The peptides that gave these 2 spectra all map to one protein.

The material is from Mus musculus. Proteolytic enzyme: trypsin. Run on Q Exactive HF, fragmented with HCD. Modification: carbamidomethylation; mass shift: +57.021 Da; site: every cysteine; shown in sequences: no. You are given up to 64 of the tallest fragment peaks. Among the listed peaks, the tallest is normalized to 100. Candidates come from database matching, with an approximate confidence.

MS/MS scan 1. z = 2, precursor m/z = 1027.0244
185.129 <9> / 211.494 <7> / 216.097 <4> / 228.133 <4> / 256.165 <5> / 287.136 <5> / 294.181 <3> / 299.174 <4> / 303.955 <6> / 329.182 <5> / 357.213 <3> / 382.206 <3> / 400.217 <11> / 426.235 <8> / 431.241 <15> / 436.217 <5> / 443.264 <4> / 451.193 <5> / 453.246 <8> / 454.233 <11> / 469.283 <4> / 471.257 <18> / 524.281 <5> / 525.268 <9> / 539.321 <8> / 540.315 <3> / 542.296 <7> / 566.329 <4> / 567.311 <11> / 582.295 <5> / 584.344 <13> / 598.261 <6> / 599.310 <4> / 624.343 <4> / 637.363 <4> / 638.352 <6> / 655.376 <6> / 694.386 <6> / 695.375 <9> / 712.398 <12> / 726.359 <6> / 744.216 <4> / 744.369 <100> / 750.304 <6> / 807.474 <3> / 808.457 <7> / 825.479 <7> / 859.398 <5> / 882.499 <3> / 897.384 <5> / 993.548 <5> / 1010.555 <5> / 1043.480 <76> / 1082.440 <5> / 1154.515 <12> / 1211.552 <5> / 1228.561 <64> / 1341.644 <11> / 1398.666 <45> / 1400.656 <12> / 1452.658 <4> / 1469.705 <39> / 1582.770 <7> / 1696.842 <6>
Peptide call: IAATNLAGIGQPSDPSEHFK, 0.99
Peak assignments: [(185.129, "b2"), (216.097, "internal TN"), (228.133, "internal NL"), (256.165, "b3"), (287.136, "internal ATN"), (294.181, "y2"), (299.174, "internal NLA"), (329.182, "internal TNL"), (357.213, "b4"), (400.217, "internal ATNL"), (431.241, "y3"), (443.264, "a5"), (451.193, "internal PSEH"), (453.246, "b5-H2O"), (454.233, "b5-NH3"), (471.257, "b5"), (566.329, "b6-H2O"), (567.311, "b6-NH3"), (584.344, "b6"), (598.261, "internal PSEHF"), (637.363, "b7-H2O"), (638.352, "b7-NH3"), (655.376, "b7"), (694.386, "b8-H2O"), (695.375, "b8-NH3"), (712.398, "b8"), (726.359, "y6-H2O"), (744.369, "y6"), (807.474, "b9-H2O"), (808.457, "b9-NH3"), (825.479, "b9"), (859.398, "y7"), (882.499, "b10"), (1010.555, "b11"), (1043.480, "y9"), (1154.515, "y10-NH3"), (1228.561, "y11"), (1341.644, "y12"), (1398.666, "y13"), (1469.705, "y14"), (1696.842, "y16")]

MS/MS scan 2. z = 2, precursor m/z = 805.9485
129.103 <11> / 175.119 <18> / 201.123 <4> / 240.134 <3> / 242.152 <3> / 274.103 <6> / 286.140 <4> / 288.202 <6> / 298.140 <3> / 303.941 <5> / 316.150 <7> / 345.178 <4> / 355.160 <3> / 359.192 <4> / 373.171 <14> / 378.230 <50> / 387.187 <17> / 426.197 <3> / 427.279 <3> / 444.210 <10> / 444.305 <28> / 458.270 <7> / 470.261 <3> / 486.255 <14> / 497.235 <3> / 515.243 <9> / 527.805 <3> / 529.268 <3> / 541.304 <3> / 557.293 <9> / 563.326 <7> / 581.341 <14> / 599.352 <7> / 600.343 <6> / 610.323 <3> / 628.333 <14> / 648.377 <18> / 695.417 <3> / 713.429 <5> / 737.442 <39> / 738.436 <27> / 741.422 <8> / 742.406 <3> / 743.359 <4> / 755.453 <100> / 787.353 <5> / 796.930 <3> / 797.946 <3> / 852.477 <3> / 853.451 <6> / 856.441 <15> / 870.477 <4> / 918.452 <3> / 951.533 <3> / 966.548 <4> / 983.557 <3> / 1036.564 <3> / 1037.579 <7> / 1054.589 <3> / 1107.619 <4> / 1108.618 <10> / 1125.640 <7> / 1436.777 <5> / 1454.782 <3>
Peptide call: ISDAVAALDPVDLRR, 0.99
Peak assignments: [(175.119, "y1"), (201.123, "b2"), (242.152, "internal AVA"), (274.103, "internal SDA"), (286.140, "internal DAV"), (298.140, "b3-H2O"), (316.150, "b3"), (359.192, "a4"), (373.171, "internal SDAV"), (387.187, "b4"), (427.279, "y3-NH3"), (444.305, "y3"), (486.255, "b5"), (527.805, "y9^2+"), (557.293, "b6"), (563.326, "y10^2+"), (581.341, "internal PVDLR"), (610.323, "b7-H2O"), (628.333, "b7"), (648.377, "y12^2+"), (737.442, "y6-H2O"), (741.422, "b8"), (755.453, "y6"), (852.477, "y7-H2O"), (853.451, "y7-NH3"), (856.441, "b9"), (870.477, "y7"), (966.548, "y8-NH3"), (983.557, "y8"), (1037.579, "y9-NH3"), (1054.589, "y9"), (1107.619, "y10-H2O"), (1108.618, "y10-NH3"), (1125.640, "y10"), (1436.777, "b14")]

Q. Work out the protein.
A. Myomesin 2 (Myom2, Q14BI5).

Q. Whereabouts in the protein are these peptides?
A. ISDAVAALDPVDLRR (471-485), IAATNLAGIGQPSDPSEHFK (785-804).

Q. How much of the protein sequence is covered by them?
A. covered=35; length=1463 residues; coverage=2%